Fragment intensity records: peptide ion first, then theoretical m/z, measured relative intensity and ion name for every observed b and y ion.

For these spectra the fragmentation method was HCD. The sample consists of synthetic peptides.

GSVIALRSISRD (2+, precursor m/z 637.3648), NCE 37
134.045[2.9] <y1>,145.061[10.1] <b2>,244.129[63.8] <b3>,290.146[7.2] <y2>
357.213[26.1] <b4>,367.201[4.3] <y6++>,377.178[11.6] <y3>,423.743[7.2] <y7++>
428.250[18.8] <b5>,459.262[11.6] <y8++>,490.262[10.1] <y4>,515.804[10.1] <y9++>
541.334[5.8] <b6>,565.338[13.0] <y10++>,570.846[100.0] <b11++>,577.294[49.3] <y5>
608.854[5.8] <y11++>,697.436[14.5] <b7>,733.395[2.9] <y6>,784.468[10.1] <b8>
846.479[2.9] <y7>,897.552[14.5] <b9>,917.516[4.3] <y8>,984.584[10.1] <b10>
1030.600[1.4] <y9>

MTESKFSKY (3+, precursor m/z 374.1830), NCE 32
182.081[100.0] <y1>,199.108[6.0] <y3++>,233.095[8.0] <b2>,310.176[59.0] <y2>
336.689[8.0] <y5++>,380.205[20.0] <y6++>,397.208[44.0] <y3>,444.727[9.0] <y7++>
495.251[14.0] <y8++>,544.277[66.0] <y4>,672.372[19.0] <y5>,759.404[55.0] <y6>
888.446[10.0] <y7>

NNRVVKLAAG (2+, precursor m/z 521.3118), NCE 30
147.076[46.0] <y2>,218.114[22.0] <y3>,229.093[4.0] <b2>,331.198[9.0] <y4>
356.217[12.0] <b6++>,385.194[11.0] <b3>,407.269[2.0] <y8++>,412.759[64.0] <b7++>
448.277[100.0] <b8++>,459.293[12.0] <y5>,483.796[30.0] <b9++>,484.263[12.0] <b4>
558.361[3.0] <y6>,583.331[92.0] <b5>,711.426[56.0] <b6>,824.510[30.0] <b7>
895.547[8.0] <b8>

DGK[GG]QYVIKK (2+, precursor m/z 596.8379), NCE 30
147.113[64.0] <y1>,275.208[94.0] <y2>,388.292[47.0] <y3>,415.194[15.0] <b3>
487.360[19.0] <y4>,510.814[35.0] <y7++>,539.324[100.0] <y8++>,543.252[17.0] <b4>
650.424[24.0] <y5>,706.315[17.0] <b5>,778.482[45.0] <y6>,805.384[35.0] <b6>
918.468[40.0] <b7>

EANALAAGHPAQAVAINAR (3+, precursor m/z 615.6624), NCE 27
201.087[5.0] <b2>,315.130[9.0] <b3>,360.199[2.0] <y3>,386.167[8.0] <b4>
473.283[4.0] <y4>,499.251[3.0] <b5>,505.791[6.0] <y10++>,544.320[9.0] <y5>
574.320[4.0] <y11++>,602.831[12.0] <y12++>,638.349[36.0] <y13++>,643.389[5.0] <y6>
673.868[100.0] <y14++>,714.426[5.0] <y7>,730.410[58.0] <y15++>,765.929[21.0] <y16++>
822.950[20.0] <y17++>,842.484[3.0] <y8>,858.469[2.0] <y18++>,913.521[2.0] <y9>
1010.574[33.0] <y10>

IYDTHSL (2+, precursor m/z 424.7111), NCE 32
110.071[100.0] <H immonium>,219.134[8.0] <y2>,277.155[5.0] <b2>,356.193[70.0] <y3>
457.241[52.0] <y4>,572.267[67.0] <y5>,717.320[38.0] <b6>,735.331[79.0] <y6>

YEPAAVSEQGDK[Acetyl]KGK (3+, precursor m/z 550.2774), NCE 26
204.134[1.0] <y2>,293.113[17.0] <b2>,502.335[1.0] <y4>,509.762[2.0] <y9++>
559.296[2.0] <y10++>,594.815[8.0] <y11++>,630.333[6.0] <y12++>,674.383[2.0] <y6>
678.859[100.0] <y13++>,743.381[2.0] <y14++>,802.442[1.0] <y7>,1018.516[4.0] <y9>

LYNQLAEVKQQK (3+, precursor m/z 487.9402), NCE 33
147.113[28.0] <y1>,275.171[11.0] <y2>,277.155[24.0] <b2>,315.700[13.0] <y5++>
391.198[4.0] <b3>,403.230[24.0] <y3>,415.740[17.0] <y7++>,472.282[23.0] <y8++>
519.256[11.0] <b4>,531.325[35.0] <y4>,536.311[17.0] <y9++>,593.333[92.0] <y10++>
594.325[11.0] <b10++>,630.393[33.0] <y5>,674.865[69.0] <y11++>,759.436[44.0] <y6>
830.473[100.0] <y7>,943.557[57.0] <y8>,1071.616[6.0] <y9>

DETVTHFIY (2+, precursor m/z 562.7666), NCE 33
182.081[100.0] <y1>,245.077[82.0] <b2>,295.165[10.0] <y2>,342.153[4.0] <b6++>
346.124[19.0] <b3>,442.234[2.0] <y3>,445.193[2.0] <b4>,546.241[6.0] <b5>
579.293[14.0] <y4>,680.340[16.0] <y5>,683.299[42.0] <b6>,779.409[6.0] <y6>
830.368[61.0] <b7>,880.456[18.0] <y7>,943.452[14.0] <b8>

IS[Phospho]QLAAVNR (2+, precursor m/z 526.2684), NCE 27
175.119[4.0] <y1>,281.090[6.0] <b2>,289.162[12.0] <y2>,322.198[2.0] <y6++>
386.227[2.0] <y7++>,388.230[18.0] <y3>,409.148[5.0] <b3>,459.267[47.0] <y4>
522.232[3.0] <b4>,530.305[100.0] <y5>,643.389[44.0] <y6>,771.447[12.0] <y7>
938.445[8.0] <y8>